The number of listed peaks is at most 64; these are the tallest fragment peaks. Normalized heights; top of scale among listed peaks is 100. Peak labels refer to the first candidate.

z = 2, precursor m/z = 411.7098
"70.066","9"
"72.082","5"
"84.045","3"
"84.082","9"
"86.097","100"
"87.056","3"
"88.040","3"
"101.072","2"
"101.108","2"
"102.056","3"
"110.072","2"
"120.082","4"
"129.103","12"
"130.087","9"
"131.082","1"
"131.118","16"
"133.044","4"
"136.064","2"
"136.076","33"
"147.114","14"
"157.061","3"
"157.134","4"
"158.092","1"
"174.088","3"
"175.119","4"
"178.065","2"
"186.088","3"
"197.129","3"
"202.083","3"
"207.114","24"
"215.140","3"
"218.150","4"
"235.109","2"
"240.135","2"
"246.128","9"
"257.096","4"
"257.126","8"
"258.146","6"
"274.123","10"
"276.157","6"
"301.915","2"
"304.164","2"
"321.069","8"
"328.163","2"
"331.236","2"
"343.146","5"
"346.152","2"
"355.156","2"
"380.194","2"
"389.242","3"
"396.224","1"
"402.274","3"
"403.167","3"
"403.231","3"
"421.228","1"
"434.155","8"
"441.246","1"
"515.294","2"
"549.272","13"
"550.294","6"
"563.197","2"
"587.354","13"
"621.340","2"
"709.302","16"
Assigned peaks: 72.082 (immonium V), 84.045 (immonium E-H2O), 87.056 (a1), 102.056 (immonium E), 120.082 (immonium F), 158.092 (y1-NH3), 174.088 (a2), 175.119 (y1), 202.083 (b2), 304.164 (y2), 403.167 (b4-NH3), 403.231 (y3), 550.294 (y4), 621.340 (y5)
Putative peptide: NSAFVER - 80%

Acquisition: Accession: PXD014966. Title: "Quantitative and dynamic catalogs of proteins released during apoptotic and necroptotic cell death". The sample material stems from Homo sapiens. Sample details: time: 1 h; method: label-free. Proteolysis was carried out with trypsin. The method of fragmentation was HCD.